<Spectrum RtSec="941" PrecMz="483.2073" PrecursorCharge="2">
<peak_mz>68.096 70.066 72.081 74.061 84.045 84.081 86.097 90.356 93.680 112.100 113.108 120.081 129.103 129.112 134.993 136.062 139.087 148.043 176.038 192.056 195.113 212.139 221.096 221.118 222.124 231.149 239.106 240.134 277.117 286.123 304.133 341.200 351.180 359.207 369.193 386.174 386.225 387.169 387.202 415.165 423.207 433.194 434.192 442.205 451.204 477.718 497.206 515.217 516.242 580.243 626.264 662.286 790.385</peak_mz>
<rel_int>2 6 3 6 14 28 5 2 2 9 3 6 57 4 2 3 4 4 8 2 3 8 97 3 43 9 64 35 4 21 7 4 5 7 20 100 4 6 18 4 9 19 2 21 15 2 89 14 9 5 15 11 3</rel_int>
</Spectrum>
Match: unassigned
Neutral mass: 964.400 Da

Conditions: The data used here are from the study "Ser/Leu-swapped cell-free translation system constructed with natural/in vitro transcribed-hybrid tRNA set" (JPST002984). Sample conditions: organism: none (cell-free translation system, Escherichia coli components); material: cell-free translation products (peptides). The enzyme used for digestion was trypsin. Setup: Q Exactive, HCD.